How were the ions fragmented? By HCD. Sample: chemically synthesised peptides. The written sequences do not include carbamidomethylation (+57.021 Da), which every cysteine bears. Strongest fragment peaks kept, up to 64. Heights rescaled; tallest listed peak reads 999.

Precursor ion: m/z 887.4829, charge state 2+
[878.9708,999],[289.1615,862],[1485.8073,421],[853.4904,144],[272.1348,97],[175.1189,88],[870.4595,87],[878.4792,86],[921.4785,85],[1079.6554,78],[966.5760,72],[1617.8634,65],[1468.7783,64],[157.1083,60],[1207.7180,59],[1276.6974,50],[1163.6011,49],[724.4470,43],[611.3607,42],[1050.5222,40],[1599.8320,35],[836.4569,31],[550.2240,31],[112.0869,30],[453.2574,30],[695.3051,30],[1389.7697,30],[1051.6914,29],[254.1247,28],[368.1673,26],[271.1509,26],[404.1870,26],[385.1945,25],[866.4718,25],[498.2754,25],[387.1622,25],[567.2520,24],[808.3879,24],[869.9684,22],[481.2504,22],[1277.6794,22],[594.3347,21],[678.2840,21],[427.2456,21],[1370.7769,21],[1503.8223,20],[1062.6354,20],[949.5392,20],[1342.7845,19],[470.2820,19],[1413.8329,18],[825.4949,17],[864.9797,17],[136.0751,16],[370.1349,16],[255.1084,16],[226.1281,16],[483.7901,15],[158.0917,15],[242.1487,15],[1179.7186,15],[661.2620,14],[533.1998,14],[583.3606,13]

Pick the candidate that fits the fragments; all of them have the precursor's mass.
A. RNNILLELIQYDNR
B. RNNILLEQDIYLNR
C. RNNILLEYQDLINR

Option: A; peptide: RNNILLELIQYDNR. Per candidate, the matched b and y ions number 27 for A, 18 for B and 18 for C.

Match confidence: 99%
Peak labels:
| m/z | ion |
|---|---|
| 175.1189 | y1 |
| 289.1615 | y2 |
| 404.1870 | y3 |
| 567.2520 | y4 |
| 695.3051 | y5 |
| 808.3879 | y6 |
| 921.4785 | y7 |
| 1050.5222 | y8 |
| 1163.6011 | y9 |
| 1276.6974 | y10 |
| 1389.7697 | y11 |
| 1503.8223 | y12 |
| 1617.8634 | y13 |
| 271.1509 | b2 |
| 385.1945 | b3 |
| 498.2754 | b4 |
| 611.3607 | b5 |
| 724.4470 | b6 |
| 853.4904 | b7 |
| 427.2456 | b7++ |
| 966.5760 | b8 |
| 483.7901 | b8++ |
| 1079.6554 | b9 |
| 1207.7180 | b10 |
| 1370.7769 | b11 |
| 1485.8073 | b12 |
| 1599.8320 | b13 |
| 157.1083 | y1-H2O |
| 158.0917 | y1-NH3 |
| 272.1348 | y2-NH3 |
| 387.1622 | y3-NH3 |
| 550.2240 | y4-NH3 |
| 678.2840 | y5-NH3 |
| 254.1247 | b2-NH3 |
| 368.1673 | b3-NH3 |
| 481.2504 | b4-NH3 |
| 594.3347 | b5-NH3 |
| 836.4569 | b7-NH3 |
| 949.5392 | b8-NH3 |
| 1062.6354 | b9-NH3 |
| 1468.7783 | b12-NH3 |
| 470.2820 | a4 |
| 825.4949 | a7 |
| 1179.7186 | a10 |
| 1342.7845 | a11 |
| 878.4792 | prec-H2O++ |
| 878.9708 | prec-NH3++ |
| 242.1487 | internal-IQ |
| 112.0869 | imm(R-NH3) |
| 136.0751 | imm(Y) |